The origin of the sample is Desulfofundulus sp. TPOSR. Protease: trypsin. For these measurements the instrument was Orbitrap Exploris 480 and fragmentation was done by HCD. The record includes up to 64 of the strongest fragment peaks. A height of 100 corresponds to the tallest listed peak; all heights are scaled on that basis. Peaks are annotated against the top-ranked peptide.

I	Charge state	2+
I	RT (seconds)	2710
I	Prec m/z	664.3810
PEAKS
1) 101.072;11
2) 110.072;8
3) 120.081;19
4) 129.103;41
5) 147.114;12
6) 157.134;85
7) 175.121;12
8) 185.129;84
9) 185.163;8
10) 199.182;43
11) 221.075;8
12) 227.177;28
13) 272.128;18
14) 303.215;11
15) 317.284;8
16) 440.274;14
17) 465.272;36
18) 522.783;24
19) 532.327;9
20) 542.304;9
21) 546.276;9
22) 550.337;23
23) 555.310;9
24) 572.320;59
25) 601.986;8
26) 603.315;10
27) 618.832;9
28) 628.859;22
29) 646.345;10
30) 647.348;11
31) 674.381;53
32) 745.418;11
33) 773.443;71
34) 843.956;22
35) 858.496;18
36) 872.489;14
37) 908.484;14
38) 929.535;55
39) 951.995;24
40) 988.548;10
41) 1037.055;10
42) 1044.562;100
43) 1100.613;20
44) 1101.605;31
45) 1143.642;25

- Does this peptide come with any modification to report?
  None.

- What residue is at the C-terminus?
  Lysine [K].

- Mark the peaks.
  y9 at 1044.562, a2 at 157.134, b2 at 185.129, y6 at 773.443, y10^2 at 572.320, y8 at 929.535, y5 at 674.381, y1-18 at 129.103, y8^2 at 465.272, y10 at 1143.642, y9^2 at 522.783, y11^2 at 628.859, Imm-F at 120.081, internal VDG at 272.128, y3 at 440.274, y1 at 147.114, y2 at 303.215, b6 at 555.310, Imm-H at 110.072

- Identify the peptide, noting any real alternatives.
  ALVDGVVSFHRK 0.99

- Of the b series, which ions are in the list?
  b2 and b6.

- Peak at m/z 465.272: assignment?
  m/z 465.272 represents y8^2, namely the last 8 residues (GVVSFHRK), charge 2+.